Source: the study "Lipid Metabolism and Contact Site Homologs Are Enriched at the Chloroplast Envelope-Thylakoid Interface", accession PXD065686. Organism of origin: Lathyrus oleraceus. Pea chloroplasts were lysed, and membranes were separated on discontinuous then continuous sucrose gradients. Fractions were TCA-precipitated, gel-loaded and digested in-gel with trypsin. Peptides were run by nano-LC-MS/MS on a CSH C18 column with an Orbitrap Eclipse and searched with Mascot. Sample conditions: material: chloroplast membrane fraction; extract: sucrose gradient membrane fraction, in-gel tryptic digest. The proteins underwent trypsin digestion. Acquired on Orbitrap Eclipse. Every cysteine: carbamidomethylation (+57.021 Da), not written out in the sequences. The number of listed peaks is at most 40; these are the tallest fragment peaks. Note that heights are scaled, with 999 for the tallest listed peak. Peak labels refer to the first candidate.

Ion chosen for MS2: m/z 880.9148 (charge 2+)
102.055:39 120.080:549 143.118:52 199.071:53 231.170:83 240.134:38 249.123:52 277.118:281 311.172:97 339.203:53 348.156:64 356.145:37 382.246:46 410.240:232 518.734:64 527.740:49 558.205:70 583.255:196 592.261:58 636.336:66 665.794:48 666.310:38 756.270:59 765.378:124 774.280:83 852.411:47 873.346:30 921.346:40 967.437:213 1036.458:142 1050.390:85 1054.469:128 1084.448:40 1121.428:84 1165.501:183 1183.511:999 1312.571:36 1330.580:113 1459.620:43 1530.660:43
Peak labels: 231.170 = y2, 339.203 = b4, 410.240 = b5, 636.336 = b7, 765.378 = b8, 852.411 = b9, 967.437 = b10, 1054.469 = b11, 1183.511 = b12, 1330.580 = b13, 1459.620 = b14, 1530.660 = b15, 1036.458 = b11-H2O, 1165.501 = b12-H2O, 1312.571 = b13-H2O, 382.246 = a5, 240.134 = int(PAA), 249.123 = int(EF-CO), 277.118 = int(EF), 311.172 = int(PAAA), 348.156 = int(FEA), 356.145 = int(PEE), 558.205 = int(PEESD), 102.055 = immonium E, 120.080 = immonium F
Candidate: VPAAAPEESDSEFEAVI
Reliability: more likely than not
Runners-up: PVAAAPEESDSEFEAVI - less likely
These differ by one swap of neighbours.